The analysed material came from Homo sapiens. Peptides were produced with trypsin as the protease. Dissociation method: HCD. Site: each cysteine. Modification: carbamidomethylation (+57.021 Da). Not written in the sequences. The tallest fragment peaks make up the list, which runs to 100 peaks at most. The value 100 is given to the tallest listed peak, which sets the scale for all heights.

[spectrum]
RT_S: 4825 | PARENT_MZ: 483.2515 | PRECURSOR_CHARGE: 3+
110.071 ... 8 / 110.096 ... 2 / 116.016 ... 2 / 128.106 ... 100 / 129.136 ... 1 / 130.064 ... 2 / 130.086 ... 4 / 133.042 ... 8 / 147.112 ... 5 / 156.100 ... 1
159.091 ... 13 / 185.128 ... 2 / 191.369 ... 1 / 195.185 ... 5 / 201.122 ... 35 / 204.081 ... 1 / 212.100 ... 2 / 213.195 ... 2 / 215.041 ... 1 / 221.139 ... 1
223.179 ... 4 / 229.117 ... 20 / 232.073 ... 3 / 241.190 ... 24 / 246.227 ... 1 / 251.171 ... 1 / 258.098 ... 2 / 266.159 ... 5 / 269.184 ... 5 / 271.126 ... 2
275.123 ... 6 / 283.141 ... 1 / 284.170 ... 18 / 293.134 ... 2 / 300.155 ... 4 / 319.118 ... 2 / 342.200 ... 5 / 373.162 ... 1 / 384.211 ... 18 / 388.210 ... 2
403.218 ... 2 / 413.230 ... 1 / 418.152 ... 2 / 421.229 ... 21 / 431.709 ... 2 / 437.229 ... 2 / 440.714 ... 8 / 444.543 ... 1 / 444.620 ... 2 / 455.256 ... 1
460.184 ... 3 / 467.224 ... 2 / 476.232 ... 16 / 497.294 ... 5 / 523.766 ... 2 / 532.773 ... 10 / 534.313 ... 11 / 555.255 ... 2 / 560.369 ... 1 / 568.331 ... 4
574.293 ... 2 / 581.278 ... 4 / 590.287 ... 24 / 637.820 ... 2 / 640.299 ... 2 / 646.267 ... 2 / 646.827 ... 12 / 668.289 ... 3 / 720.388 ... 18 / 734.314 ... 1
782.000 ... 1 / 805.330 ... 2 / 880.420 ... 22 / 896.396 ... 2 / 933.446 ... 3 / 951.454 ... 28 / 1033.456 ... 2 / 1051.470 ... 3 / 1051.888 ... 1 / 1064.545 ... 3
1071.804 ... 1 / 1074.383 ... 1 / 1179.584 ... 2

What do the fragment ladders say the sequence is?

The neutral mass calculated from the precursor m/z 483.2515 and charge 3+ is 1446.733 Da.

The y series goes from the C-terminus, and its starting value is water plus a proton (19.018):
y1 147.112: +128.094 = K
y2 284.170: +137.058 = H
y3 421.229: +137.059 = H
y4 534.313: +113.084 = L/I
y5 720.388: +186.075 = W
y6 880.420: +160.032 = C(+57.02)
y7 951.454: +71.034 = A
y8 1064.545: +113.091 = L/I
Between the last y ion and the whole peptide (MH+): 383.19 = a gap, not read here

The b series goes from the N-terminus, and its starting value is a proton (1.007):
b1 156.100: +155.093 = L/I with the terminal +42.01
b2 269.184: +113.084 = L/I
b3 384.211: +115.027 = D
b4 497.294: +113.083 = L/I
b5 568.331: +71.037 = A

We match the spectrum to (ac)-LLDIACWIHHK, calculated mass 1446.744 Da. The mass differences alone cannot distinguish L from I.

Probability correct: 99%
Annotation: 128.106 a1; 201.122 internal LD-CO; 951.454 y7; 590.287 y9 2+; 241.190 a2; 880.420 y6; 421.229 y3; 229.117 internal LD; 720.388 y5; 384.211 b3; 284.170 y2; 476.232 y7 2+; 159.091 imm. W; 646.827 y10 2+; 534.313 y4; 532.773 y8 2+; 110.071 imm. H; 440.714 y6 2+; 133.042 imm. C(cam); 275.123 internal HH; 497.294 b4; 147.112 y1; 342.200 internal LDI; 269.184 b2; 266.159 y2-H2O; 300.155 internal DIA; 568.331 b5; 581.278 y9-H2O 2+; 130.086 y1-NH3; 232.073 internal AC; 460.184 internal DIAC; 1064.545 y8; 637.820 y10-H2O 2+; 437.229 internal WIH; 185.128 internal IA; 403.218 y3-H2O; 418.152 internal ACW; 388.210 internal IHH; 251.171 b2-H2O; 204.081 internal AC-CO; 156.100 b1